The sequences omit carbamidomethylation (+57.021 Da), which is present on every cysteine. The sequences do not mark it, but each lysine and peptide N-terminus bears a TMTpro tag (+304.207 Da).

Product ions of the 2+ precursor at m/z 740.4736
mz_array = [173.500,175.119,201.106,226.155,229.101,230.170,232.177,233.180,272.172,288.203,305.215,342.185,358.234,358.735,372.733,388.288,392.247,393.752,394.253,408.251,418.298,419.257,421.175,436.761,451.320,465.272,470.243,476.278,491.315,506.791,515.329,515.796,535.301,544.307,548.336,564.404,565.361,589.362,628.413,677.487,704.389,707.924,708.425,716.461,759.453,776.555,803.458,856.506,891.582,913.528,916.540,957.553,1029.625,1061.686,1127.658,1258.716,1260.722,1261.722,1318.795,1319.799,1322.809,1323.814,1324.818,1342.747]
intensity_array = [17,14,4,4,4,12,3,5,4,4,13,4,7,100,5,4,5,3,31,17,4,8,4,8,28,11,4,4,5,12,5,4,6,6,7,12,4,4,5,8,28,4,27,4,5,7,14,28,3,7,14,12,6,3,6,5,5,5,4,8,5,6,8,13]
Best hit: NGLDVLLK
Est. probability: 0.99
Not ruled out: none close
Modifications: only the fixed ones; Theoretical neutral mass: 1478.9318 Da; Mass error: +0.6 ppm; Cleavages seen: 7 of 7; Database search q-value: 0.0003; From protein: Mitochondrial 2-oxoglutarate/malate carrier protein (Slc25a11, P97700); Residues: 261-268; Stretches of unproven order: none
Explained peaks: 451.320 is y1, 704.389 is b4, 916.540 is b6, 803.458 is b5, 305.215 is whole tag, 564.404 is y2, 677.487 is y3, 419.257 is b1, 776.555 is y4, 1029.625 is b7, 589.362 is b3, 476.278 is b2, 1061.686 is y7, 891.582 is y5

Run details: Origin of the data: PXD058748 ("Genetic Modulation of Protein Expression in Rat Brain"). The sample derives from Rattus norvegicus. Protein digestion was performed with trypsin. Fragmentation by HCD; spectra measured on Orbitrap Fusion.